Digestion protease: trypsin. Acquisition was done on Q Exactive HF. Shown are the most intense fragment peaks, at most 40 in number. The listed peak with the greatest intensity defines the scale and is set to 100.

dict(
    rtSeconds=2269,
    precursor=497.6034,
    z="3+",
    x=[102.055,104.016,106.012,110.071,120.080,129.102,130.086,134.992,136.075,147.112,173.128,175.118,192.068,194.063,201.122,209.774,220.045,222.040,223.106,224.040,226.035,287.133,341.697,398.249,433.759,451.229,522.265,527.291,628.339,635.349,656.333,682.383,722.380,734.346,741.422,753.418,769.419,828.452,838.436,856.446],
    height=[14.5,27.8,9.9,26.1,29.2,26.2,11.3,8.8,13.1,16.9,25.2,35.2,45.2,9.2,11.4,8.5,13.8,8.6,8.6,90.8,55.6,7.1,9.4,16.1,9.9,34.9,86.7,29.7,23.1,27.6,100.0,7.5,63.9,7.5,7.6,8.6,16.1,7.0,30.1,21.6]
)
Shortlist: {"RQIEEISIAFER": 0.99}
Modifications: none
Monoisotopic mass: 1489.7889 Da
Precursor mass error: -0.3 ppm
Cleavages seen: 8 of 11
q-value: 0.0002
Measured neutral mass: 1489.788 Da
Peak annotations: {"y1": 175.118, "y3": 451.229, "y4": 522.265, "y5": 635.349, "y6": 722.380, "b3": 398.249, "b4": 527.291, "b5": 656.333, "b6": 769.419, "b7": 856.446, "y2-NH3": 287.133, "b7-H2O": 838.436, "a5": 628.339, "a6": 741.422, "a7": 828.452, "int. IS-CO": 173.128, "int. IS": 201.122, "Imm-E": 102.055, "Imm-F": 120.080}